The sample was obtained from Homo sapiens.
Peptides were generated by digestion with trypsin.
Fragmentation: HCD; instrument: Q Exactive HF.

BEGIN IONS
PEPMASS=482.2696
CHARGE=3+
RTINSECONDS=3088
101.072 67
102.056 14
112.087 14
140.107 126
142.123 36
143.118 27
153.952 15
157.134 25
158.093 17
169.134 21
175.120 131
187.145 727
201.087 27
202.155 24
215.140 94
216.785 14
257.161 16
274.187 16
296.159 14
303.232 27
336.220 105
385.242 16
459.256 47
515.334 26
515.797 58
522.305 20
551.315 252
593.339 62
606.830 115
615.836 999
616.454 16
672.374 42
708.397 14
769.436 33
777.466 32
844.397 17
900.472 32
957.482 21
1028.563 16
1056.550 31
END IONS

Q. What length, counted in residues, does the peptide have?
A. It has 13 residues.

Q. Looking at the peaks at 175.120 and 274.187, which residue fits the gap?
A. The residue mass of valine (V) is 99.068, which matches the gap of 99.067.

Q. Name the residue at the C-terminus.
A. Arginine (R)

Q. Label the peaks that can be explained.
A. y1 +R 175.120; y2 +V 274.187; y5 +GAI 515.334; y6 2+ +R 336.220; y8 2+ +MD 459.256; y9 2+ +L 515.797; y10 2+ +A 551.315; y11 2+ +E 615.836; y12 2+ +I 672.374; b2 +TI 215.140; y1-NH3 158.093; y2-NH3 257.161; y7-NH3 769.436; y8-NH3 900.472; y11-H2O 2+ 606.830; a2 187.145; int EA 201.087; immonium E 102.056; immonium R-NH3 112.087

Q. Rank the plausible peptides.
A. {"TIEALMDRGAIVR": "almost certain"}

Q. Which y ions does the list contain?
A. y1, y2, y5, y6, y8, y9, y10, y11 and y12.

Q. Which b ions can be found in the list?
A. b2.

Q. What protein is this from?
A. Small ribosomal subunit protein bS6m (MRPS6, P82932), residues 25 to 37.